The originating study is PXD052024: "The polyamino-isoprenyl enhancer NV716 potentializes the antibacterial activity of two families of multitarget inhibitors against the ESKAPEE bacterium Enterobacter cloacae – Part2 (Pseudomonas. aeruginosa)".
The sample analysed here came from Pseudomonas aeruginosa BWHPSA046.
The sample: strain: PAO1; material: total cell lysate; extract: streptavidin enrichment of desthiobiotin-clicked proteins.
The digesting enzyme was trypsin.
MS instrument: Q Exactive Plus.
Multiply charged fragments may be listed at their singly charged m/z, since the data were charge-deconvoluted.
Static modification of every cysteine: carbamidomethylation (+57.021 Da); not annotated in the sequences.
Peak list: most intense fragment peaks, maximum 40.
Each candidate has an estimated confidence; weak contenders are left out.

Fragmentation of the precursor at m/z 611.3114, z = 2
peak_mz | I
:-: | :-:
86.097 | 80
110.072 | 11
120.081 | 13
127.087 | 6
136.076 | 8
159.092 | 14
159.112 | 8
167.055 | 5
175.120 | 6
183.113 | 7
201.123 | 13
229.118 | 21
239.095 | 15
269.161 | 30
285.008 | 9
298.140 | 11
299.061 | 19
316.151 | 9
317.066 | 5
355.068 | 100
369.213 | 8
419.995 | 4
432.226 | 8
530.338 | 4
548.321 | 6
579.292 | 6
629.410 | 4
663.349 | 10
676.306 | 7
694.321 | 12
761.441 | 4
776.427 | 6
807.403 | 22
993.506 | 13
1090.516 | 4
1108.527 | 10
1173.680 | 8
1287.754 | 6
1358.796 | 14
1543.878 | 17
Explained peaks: 269.161 = y2 +HL, 432.226 = y3 +Y, 579.292 = y4 +F, 694.321 = y5 +D, 807.403 = y6 +L, 993.506 = y8 +SV, 1108.527 = y9 +D, 229.118 = b2 +ID, 316.151 = b3 +S, 1090.516 = b9, 676.306 = y5-H2O, 298.140 = b3-H2O, 201.123 = a2, 86.097 = imm L/I, 110.072 = imm H, 120.081 = imm F, 136.076 = imm Y
Proposed peptide: IDSVLDFYHL
Posterior probability: 0.99
Precursor mass error: +0.4 ppm
Bonds covered: 9 of 9
Precursor neutral mass: 1220.608 Da
Residues the ladder does not order: none